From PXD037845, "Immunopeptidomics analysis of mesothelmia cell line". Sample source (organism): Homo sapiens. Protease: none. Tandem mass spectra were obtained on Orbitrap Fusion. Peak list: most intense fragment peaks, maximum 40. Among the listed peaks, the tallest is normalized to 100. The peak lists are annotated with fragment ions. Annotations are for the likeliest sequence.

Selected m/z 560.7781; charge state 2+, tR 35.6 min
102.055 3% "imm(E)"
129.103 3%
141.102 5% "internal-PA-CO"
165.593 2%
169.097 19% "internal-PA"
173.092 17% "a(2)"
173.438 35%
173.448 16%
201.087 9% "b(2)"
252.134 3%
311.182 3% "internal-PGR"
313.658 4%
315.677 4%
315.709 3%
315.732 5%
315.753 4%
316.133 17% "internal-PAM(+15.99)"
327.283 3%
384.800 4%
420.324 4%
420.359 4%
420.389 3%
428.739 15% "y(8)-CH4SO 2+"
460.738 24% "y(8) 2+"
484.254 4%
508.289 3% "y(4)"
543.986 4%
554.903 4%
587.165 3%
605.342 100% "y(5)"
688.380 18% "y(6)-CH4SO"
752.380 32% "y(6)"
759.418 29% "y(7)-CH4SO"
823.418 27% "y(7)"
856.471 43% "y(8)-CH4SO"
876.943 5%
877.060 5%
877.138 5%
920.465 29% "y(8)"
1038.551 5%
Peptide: AEPAM(+15.99)PGRLY (99%)
PTMs: oxidation on M5; Calculated monoisotopic mass: 1119.5383 Da; Mass error: +3.0 ppm; Intensity explained: 75%; Cleavages seen: 5 of 9; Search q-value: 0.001; Precursor neutral mass: 1119.542 Da